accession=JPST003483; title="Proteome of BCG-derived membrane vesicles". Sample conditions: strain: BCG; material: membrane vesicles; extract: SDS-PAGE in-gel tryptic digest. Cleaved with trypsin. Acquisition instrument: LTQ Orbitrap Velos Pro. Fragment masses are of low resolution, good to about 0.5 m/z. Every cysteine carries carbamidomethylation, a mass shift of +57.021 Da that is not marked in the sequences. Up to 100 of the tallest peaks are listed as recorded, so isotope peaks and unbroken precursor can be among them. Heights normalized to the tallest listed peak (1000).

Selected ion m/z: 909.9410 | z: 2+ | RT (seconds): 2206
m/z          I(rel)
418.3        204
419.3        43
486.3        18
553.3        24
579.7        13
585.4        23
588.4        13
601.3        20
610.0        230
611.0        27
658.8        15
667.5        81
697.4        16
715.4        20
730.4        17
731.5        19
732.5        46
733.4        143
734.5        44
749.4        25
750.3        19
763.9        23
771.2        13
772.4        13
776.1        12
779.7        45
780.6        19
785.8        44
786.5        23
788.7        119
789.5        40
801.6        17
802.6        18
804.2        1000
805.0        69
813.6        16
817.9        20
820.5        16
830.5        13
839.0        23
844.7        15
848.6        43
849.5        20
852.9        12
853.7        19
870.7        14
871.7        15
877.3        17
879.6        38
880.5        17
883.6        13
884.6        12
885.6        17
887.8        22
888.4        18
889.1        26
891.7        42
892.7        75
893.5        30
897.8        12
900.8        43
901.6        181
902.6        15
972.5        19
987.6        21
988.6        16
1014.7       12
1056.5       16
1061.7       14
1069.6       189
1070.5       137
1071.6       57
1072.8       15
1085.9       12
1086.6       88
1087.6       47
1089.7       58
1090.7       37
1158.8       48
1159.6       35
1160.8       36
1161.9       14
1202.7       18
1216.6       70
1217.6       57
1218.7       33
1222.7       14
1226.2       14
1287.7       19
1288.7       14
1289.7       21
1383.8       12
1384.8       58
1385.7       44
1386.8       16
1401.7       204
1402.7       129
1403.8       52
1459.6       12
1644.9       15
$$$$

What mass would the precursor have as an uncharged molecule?
1817.867 Da, which is the difference m/z − 1.00728 multiplied by 2.

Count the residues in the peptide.
16 amino acid residues.

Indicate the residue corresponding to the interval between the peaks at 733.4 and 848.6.
The match is aspartate (D): gap 115.2, residue mass 115.0.

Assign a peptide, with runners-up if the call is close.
{"NELEDTIRDSLDSVGR": "very high"}

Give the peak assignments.
418.3 y4, 733.4 y7, 848.6 y8, 610.0 y11^2, 667.5 y12^2, 788.7 y14^2, 1086.6 b9, 1401.7 b12, 715.4 y7-H2O, 987.6 y9-NH3, 1069.6 b9-NH3, 1384.8 b12-NH3, 419.3 y4 iso1, 734.5 y7 iso1, 849.5 y8 iso1, 988.6 y9-NH3 iso1, 1070.5 b9-NH3 iso1, 1087.6 b9 iso1, 1385.7 b12-NH3 iso1, 1402.7 b12 iso1

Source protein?
Chaperone protein DnaK (dnaK_3, A0A0T5Y5C2), residues 271 to 286.

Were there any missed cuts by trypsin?
1, on the C-terminal side of R8.

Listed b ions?
b9 and b12.